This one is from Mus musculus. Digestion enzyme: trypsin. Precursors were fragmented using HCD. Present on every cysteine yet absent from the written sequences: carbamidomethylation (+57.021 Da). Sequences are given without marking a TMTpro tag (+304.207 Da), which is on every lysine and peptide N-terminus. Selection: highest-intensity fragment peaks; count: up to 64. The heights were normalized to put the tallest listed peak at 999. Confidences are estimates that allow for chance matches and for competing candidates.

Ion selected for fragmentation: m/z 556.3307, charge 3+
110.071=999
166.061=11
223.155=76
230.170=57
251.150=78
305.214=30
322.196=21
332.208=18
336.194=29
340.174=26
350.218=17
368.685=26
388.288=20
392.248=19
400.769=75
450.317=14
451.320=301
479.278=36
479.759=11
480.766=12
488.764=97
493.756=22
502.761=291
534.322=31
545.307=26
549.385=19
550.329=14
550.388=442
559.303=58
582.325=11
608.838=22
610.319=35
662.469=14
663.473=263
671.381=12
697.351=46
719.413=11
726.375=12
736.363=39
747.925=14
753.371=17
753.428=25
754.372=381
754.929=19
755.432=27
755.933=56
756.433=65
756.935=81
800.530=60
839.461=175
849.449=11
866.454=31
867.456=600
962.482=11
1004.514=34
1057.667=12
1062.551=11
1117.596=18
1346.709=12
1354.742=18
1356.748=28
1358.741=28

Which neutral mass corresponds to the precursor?
Neutral mass = 3 × (m/z − 1.00728) = 1665.970 Da.

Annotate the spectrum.
mz,ion
451.320,y1 +K
550.388,y2 +V
663.473,y3 +L
800.530,y4 +H
400.769,y4++
1057.667,y7 +SGL
392.248,b1 +S
479.278,b2 +S
610.319,b3 +M
697.351,b4 +S
754.372,b5 +G
867.456,b6 +L
1004.514,b7 +H
502.761,b7++
1117.596,b8 +L
559.303,b8++
608.838,b9++ +V
736.363,b5-H2O
849.449,b6-H2O
493.756,b7-H2O++
582.325,a3
726.375,a5
839.461,a6
550.329,precursor-H2O+++
223.155,internal LH-CO
251.150,internal LH
350.218,internal HLV
110.071,H immonium
305.214,intact tag

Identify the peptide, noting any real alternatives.
SSMSGLHLVK
Certainty: 99%
Runners-up: -

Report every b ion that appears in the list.
b1, b2, b3, b4, b5, b6, b7, b8 and b9.

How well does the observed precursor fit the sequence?
The m/z should be 556.3317 in theory, so the error is -1.8 ppm.

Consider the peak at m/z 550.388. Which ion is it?
The ion y2 accounts for m/z 550.388: the last 2 residues (VK), charge 1+.

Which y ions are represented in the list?
y1, y2, y3, y4 and y7.